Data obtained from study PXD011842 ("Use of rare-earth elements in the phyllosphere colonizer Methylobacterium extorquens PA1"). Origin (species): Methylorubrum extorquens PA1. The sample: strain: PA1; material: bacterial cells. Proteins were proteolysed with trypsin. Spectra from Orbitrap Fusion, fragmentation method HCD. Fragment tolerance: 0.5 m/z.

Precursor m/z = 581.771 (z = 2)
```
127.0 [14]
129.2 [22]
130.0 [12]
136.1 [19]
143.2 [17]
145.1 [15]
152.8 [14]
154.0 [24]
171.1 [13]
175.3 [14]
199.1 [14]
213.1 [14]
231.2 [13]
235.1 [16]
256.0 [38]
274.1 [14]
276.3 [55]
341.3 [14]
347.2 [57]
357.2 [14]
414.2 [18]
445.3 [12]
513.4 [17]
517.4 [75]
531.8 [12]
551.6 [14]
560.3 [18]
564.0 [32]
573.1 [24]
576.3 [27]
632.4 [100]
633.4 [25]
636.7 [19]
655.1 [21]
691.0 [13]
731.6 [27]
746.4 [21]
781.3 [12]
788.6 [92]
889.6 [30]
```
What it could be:
  GSETGVDGIGDR (secure, 99%)
Modified residues: none
Bonds covered: 8 of 11
Neutral mass: 1161.527 Da
Fragment matches:
y_6 632.4
y_8 788.6
y_5 517.4
y_3 347.2
b_3-H2O 256.0
y_9 889.6
y_7 731.6
y_6 13C 633.4
p-H2O 2+ 573.1
b_5-H2O 414.2
b_6-H2O 513.4
b_2 145.1
y_1 175.3
b_3 274.1
b_4-H2O 357.2
y_9 2+ 445.3